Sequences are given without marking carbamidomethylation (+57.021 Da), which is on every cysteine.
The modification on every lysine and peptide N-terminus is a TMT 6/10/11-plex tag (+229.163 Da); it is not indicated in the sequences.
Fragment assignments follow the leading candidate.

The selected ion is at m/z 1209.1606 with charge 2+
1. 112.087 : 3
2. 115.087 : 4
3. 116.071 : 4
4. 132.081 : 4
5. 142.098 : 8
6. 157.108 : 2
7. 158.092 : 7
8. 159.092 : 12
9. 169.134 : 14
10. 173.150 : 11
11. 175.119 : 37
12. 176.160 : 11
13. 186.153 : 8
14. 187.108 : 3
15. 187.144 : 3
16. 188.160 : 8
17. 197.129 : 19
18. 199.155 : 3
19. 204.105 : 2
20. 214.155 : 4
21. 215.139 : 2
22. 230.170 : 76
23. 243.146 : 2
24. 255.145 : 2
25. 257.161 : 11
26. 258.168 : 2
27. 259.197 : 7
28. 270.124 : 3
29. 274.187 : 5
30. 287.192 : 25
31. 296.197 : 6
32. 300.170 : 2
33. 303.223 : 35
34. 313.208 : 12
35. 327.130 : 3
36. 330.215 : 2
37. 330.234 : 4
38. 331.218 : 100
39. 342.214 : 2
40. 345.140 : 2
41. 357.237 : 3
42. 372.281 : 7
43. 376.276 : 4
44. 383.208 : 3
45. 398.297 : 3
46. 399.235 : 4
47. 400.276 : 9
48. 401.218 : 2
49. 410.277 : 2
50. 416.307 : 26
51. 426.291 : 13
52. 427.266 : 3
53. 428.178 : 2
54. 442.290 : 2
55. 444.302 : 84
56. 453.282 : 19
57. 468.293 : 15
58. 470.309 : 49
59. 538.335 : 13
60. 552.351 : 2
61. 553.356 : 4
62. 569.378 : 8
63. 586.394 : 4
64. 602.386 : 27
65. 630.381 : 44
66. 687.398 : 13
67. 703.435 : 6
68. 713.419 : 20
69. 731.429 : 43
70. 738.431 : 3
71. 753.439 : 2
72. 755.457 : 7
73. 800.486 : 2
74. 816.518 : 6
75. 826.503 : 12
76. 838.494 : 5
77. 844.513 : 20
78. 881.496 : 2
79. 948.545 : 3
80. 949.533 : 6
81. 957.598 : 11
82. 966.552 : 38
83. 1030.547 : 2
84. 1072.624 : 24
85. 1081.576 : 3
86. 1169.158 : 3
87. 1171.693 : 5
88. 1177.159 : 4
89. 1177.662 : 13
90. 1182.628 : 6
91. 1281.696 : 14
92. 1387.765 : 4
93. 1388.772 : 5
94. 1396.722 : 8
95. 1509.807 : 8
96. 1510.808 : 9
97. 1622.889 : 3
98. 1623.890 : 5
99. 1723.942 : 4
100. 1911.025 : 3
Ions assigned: y1 +R (175.12) | y2 +V (274.19) | y4 +PV (470.31) | y5 +V (569.38) | y6 +W (755.46) | y8 +QM(ox) (1030.55) | b1 +T (331.22) | b2 +L (444.30) | b3 +W (630.38) | b4 +T (731.43) | b5 +I (844.51) | b6 +L (957.60) | b7 +D (1072.62) | b8 +V (1171.69) | b10 +TD (1387.77) | y1-H2O (157.11) | y1-NH3 (158.09) | y2-NH3 (257.16) | y4-NH3 (453.28) | y5-NH3 (552.35) | y6-NH3 (738.43) | y7-CH4SO (838.49) | y8-CH4SO (966.55) | y9-CH4SO (1081.58) | y10-CH4SO (1182.63) | y11-CH4SO (1281.70) | y12-CH4SO (1396.72) | y13-CH4SO (1509.81) | y14-CH4SO (1622.89) | y15-CH4SO (1723.94) | b2-H2O (426.29) | b4-H2O (713.42) | b5-H2O (826.50) | a1 (303.22) | a2 (416.31) | a3 (602.39) | a4 (703.44) | a5 (816.52) | parent-CH4SO^2+ (1177.16) | int VP-CO (169.13) | int TI-CO (187.14) | int VP (197.13) | int TI (215.14) | int VPV (296.20) | int LW (300.17) | int TDQ-H2O (327.13) | int TDQ (345.14) | int WVP (383.21) | int LWT (401.22) | Imm-R-NH3 (112.09) | Imm-W (159.09) | cleaved tag (230.17) | b10 M+1 (1388.77) | y13-CH4SO M+1 (1510.81) | y14-CH4SO M+1 (1623.89)
Peptide: TLWTILDVTDQM(ox)WVPVVR
Conf.: 99%
Calculated monoisotopic mass: 2416.3027 Da

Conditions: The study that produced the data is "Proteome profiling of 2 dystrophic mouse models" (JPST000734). Source organism: Mus musculus. Conditions of this sample: strain: C57BL/6 background; material: tibialis anterior muscle; health: mixed: healthy and Duchenne muscular dystrophy models; time: 16 weeks of age; multiplexed genotypes: wild type, mdx, mdx52 (3 mice each); fraction: IEF fraction 28. Digestion enzyme: trypsin. Fragmentation by HCD; spectra measured on Q Exactive.